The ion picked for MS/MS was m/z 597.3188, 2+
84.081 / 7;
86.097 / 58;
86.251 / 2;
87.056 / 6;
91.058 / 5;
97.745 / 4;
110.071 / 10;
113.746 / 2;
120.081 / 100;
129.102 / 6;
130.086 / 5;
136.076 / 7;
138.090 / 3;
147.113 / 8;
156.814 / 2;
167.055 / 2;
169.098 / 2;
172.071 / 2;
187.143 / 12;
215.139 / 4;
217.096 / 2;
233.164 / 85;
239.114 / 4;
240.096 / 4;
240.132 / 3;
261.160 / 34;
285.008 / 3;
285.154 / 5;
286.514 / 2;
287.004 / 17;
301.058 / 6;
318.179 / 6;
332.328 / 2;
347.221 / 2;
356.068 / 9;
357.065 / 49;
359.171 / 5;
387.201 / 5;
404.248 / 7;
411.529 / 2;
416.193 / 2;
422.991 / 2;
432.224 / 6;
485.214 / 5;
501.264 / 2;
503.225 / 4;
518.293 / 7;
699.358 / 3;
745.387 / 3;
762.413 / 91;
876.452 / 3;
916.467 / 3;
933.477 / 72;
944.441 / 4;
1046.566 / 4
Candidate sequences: {"FLGNPFNGSIK": 0.99}
PTMs: none
Chemical formula: C56H84N14O15
Monoisotopic mass: 1192.6241 Da
Intensity explained: 74%
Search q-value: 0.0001
Measured neutral mass: 1192.623 Da
Order not shown by the fragments: P5-F6, G8-I10
Peak labels:
* 84.081 = immonium K-NH3
* 86.097 = immonium L/I
* 87.056 = immonium N
* 120.081 = immonium F
* 129.102 = y1-H2O
* 130.086 = y1-NH3
* 147.113 = y1
* 172.071 = int GN
* 233.164 = a2
* 261.160 = b2
* 285.154 = int LGN
* 318.179 = b3
* 359.171 = int NPF
* 404.248 = y4
* 416.193 = int GNPF
* 432.224 = b4
* 501.264 = y5-NH3
* 503.225 = int PFNGS
* 518.293 = y5
* 745.387 = y7-NH3
* 762.413 = y7
* 876.452 = y8
* 933.477 = y9
* 1046.566 = y10

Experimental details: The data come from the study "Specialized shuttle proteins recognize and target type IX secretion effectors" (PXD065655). Organism of origin: Flavobacterium johnsoniae. Experimental condition: strain: CJ1827 (streptomycin-resistant derivative of ATCC 17061); material: cell lysate; medium: Casitone Yeast Extract (CYE); extract: anti-GFP co-immunoprecipitation after DSSO cross-linking. The enzyme used for digestion was trypsin. Instrument for these spectra: Q Exactive Plus. The software merged each recognised isotope cluster into one peak at charge 1.